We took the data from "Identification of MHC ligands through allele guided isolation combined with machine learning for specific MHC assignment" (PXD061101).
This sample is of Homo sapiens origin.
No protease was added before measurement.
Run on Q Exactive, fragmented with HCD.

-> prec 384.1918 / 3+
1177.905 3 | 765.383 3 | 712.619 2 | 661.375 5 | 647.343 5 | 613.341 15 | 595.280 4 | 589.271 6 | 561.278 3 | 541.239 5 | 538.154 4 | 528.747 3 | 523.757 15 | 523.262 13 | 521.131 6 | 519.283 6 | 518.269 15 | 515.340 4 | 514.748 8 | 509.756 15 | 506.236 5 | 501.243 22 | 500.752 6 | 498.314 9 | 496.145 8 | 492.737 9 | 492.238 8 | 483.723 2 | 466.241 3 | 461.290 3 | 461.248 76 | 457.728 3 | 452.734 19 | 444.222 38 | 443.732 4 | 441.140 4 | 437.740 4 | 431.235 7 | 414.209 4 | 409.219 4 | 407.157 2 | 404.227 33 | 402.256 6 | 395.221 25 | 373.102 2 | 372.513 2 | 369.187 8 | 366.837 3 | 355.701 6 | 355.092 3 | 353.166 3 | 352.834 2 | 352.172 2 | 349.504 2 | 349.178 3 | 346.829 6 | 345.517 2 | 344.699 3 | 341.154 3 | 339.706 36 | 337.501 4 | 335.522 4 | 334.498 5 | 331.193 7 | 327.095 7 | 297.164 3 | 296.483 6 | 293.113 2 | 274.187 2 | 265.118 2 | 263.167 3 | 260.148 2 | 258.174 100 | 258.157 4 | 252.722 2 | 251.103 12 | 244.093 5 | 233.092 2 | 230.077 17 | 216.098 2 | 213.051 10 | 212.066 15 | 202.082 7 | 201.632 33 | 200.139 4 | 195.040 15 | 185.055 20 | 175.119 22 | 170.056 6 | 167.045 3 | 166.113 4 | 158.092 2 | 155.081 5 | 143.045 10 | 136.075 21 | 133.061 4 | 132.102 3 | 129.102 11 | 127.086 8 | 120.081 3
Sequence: DNNEYIARR - 99%
Chemical formula: C47H75N17O17 | Calculated mass: 1149.5527 Da | Precursor mass error: +0.8 ppm | Bonds covered: 8 of 8 | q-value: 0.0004 | From protein: RING finger protein 145 (RNF145, Q96MT1) | Position in protein: 628-636 | Protein's organism: Homo sapiens | Observed mass: 1149.554 Da | Order not fixed by the main ion series: none
Labelled peaks:
136.075 → imm(Y)
158.092 → y1-NH3
166.113 → y2++
175.119 → y1
201.632 → y3++
202.082 → a2
212.066 → b2-H2O
213.051 → b2-NH3
216.098 → internal NE-CO
230.077 → b2
244.093 → internal NE
258.174 → y4++
265.118 → internal EY-CO
293.113 → internal EY
327.095 → b3-NH3
331.193 → y5-NH3++
339.706 → y5++
395.221 → y6-H2O++
402.256 → y3
404.227 → y6++
407.157 → internal NEY
452.734 → y7-NH3++
461.248 → y7++
498.314 → y4-NH3
509.756 → y8-NH3++
515.340 → y4
518.269 → y8++
661.375 → y5-NH3